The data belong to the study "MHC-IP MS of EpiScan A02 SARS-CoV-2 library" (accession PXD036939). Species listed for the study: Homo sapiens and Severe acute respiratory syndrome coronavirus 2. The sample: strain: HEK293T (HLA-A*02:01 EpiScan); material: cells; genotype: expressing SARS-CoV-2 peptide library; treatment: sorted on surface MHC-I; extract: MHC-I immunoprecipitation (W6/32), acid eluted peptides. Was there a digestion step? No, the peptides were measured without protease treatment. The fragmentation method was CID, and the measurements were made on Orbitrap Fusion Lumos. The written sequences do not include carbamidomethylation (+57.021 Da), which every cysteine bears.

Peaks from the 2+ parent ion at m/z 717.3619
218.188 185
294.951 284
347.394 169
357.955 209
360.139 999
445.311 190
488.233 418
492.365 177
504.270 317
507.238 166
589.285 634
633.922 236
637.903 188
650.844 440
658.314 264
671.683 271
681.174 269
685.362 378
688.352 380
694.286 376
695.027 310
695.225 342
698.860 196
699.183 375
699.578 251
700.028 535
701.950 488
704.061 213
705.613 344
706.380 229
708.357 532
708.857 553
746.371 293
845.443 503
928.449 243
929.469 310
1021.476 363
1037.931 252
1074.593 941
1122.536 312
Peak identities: 360.139 y(3) +PED; 488.233 y(4) +K; 589.285 y(5) +T; 688.352 y(6) +V; 1021.476 y(9) +SM[+15.9949]V; 1122.536 y(10) +T; 746.371 b(7); 845.443 b(8) +V; 1074.593 b(10) +TK; 650.844 b(12)++ +PE; 658.314 y(12)-NH3++; 685.362 precursor-CH4SO++; 708.357 precursor-H2O++; 708.857 precursor-NH3++
Proposed sequence: TPLTSM[+15.9949]VVTKPED [0.99]
Formula: C61H104N14O23S
Monoisotopic mass: 1432.7119 Da
Precursor error: -1.9 ppm
Share of listed intensity explained: 50%
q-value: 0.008
Protein: Inter-alpha-trypsin inhibitor heavy chain H3 (ITIH3, Q06033)
Precursor neutral mass: 1432.709 Da
Residues the ladder does not order: T1-L3, S5-V7, P11-E12